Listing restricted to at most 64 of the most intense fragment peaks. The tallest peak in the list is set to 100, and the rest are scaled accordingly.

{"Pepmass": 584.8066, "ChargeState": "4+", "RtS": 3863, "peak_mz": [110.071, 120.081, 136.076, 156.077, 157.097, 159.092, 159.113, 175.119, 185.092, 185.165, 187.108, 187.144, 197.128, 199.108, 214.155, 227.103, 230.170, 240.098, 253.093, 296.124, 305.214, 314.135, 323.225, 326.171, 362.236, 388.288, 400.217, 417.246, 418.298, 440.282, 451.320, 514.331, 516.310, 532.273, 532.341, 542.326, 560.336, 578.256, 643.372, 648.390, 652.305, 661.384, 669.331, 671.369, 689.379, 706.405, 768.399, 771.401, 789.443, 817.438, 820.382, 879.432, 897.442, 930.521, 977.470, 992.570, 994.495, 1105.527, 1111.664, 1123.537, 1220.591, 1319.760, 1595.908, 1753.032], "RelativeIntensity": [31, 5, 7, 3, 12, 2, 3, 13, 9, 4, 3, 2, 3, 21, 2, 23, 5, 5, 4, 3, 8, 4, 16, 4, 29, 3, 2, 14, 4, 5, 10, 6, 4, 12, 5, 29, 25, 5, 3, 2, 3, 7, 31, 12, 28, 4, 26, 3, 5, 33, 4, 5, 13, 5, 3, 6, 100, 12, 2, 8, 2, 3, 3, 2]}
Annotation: 175.119 -> y_1, 417.246 -> y_3, 532.273 -> y_4, 669.331 -> y_5, 768.399 -> y_6, 897.442 -> y_7, 994.495 -> y_8, 1123.537 -> y_9, 1220.591 -> y_10, 362.236 -> b_1, 560.336 -> b_3, 689.379 -> b_4, 817.438 -> b_5, 930.521 -> b_6, 400.217 -> y_3-NH3, 652.305 -> y_5-NH3, 879.432 -> y_7-H2O, 977.470 -> y_8-NH3, 1105.527 -> y_9-H2O, 542.326 -> b_3-H2O, 671.369 -> b_4-H2O, 532.341 -> a_3, 661.384 -> a_4, 789.443 -> a_5, 157.097 -> int. SP-CO, 159.113 -> int. VS-CO, 185.092 -> int. SP, 187.108 -> int. VS, 199.108 -> int. PT, 227.103 -> int. PE, 253.093 -> int. HD, 296.124 -> int. SPE-H2O, 314.135 -> int. SPE, 326.171 -> int. PEV, 578.256 -> int. PEVHD, 110.071 -> imm H, 305.214 -> cleaved tag
Peptide: [+304.2071]-GPTEQLVSPEPEVHDIER
How sure: 0.99
Alternatives: none close
Calculated monoisotopic mass: 2335.1980 Da; Precursor mass error: -0.3 ppm; Explained intensity: 82%; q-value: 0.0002; Protein: Protein phosphatase 1A (Ppm1a, P20650); Position in protein: 209-226; Observed mass: 2335.197 Da; Order not shown by the fragments: P2-T3, V7-S8, I16-E17

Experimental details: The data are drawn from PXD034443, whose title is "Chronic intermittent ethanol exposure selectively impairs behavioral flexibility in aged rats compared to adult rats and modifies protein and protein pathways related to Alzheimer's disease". The analysed material came from Rattus norvegicus. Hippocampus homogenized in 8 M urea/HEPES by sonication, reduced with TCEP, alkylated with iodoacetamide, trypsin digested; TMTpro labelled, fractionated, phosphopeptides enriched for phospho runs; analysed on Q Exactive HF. Digestion enzyme: trypsin. Source instrument: Q Exactive HF.